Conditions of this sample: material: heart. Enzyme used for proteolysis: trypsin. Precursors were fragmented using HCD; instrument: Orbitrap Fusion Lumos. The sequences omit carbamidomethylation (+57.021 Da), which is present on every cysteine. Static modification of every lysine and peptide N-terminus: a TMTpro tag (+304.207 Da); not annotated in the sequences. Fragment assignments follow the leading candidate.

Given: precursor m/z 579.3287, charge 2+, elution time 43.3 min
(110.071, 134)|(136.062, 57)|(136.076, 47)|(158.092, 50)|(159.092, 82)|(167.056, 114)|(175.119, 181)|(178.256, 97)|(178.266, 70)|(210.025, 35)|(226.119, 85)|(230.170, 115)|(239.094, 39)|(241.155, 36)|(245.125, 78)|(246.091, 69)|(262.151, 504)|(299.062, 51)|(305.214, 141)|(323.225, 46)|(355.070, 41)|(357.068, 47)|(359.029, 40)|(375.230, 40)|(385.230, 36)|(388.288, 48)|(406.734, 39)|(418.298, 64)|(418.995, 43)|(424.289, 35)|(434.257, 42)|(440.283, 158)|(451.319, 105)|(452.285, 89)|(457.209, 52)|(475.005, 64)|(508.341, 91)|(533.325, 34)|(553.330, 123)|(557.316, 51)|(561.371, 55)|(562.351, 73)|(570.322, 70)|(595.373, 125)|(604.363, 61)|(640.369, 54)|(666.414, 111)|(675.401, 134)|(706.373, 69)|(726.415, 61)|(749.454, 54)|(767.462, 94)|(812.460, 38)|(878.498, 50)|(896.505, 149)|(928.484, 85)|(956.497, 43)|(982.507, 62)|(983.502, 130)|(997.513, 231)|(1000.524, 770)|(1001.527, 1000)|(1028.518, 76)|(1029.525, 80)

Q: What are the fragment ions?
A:
m/z 175.119: y1 +R
m/z 262.151: y2 +S
m/z 706.373: y6
m/z 452.285: b1 +F
m/z 553.330: b2 +T
m/z 666.414: b3 +L
m/z 767.462: b4 +T
m/z 896.505: b5 +E
m/z 158.092: y1-NH3
m/z 245.125: y2-NH3
m/z 749.454: b4-H2O
m/z 878.498: b5-H2O
m/z 424.289: a1
m/z 570.322: prec-H2O(2+)
m/z 305.214: whole tag

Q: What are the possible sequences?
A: FTLTESR [firm, 99%]

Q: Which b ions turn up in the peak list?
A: b1, b2, b3, b4 and b5.